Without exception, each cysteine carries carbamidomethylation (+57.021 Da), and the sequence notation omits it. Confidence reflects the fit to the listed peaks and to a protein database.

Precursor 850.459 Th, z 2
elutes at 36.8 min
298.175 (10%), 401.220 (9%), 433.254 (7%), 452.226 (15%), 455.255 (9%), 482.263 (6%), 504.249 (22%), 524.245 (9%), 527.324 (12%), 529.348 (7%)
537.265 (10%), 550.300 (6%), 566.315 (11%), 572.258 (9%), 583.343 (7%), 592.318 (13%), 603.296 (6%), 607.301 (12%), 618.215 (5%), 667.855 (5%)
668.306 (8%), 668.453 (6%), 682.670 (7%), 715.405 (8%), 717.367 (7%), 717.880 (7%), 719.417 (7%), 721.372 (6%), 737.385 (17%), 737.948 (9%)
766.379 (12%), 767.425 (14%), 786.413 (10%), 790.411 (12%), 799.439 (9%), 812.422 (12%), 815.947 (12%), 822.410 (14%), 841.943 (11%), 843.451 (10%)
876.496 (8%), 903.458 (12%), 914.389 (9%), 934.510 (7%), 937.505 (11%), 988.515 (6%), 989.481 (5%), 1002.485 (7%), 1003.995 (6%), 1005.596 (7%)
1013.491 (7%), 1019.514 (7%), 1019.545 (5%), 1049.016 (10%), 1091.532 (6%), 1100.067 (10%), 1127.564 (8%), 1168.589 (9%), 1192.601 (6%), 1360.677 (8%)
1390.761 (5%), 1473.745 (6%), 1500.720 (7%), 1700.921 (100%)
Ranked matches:
* LIIENLTHVYGNGTR (90%)
Formula: C75H122N22O23
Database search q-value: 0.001
Measured neutral mass: 1698.903 Da
Residues the ladder does not order: E4-N5, L6-T7, V9-Y10, G11-R15
Peak labels: y8++ = 452.226 | y5+ = 504.249 | b5-NH3+ = 566.315 | b5+ = 583.343 | y11-H2O++ = 607.301 | y13++ = 737.385 | y7+ = 766.379 | prec-NH3++ = 841.943 | y8+ = 903.458 | y12+ = 1360.677 | y13+ = 1473.745

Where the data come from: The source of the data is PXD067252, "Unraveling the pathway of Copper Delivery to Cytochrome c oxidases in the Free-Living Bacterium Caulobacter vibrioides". In terms of species, the sample is from Caulobacter vibrioides NA1000. Sample details: strain: NA1000; material: whole cells. The digest was prepared with trypsin. The instrument in this experiment was timsTOF Pro.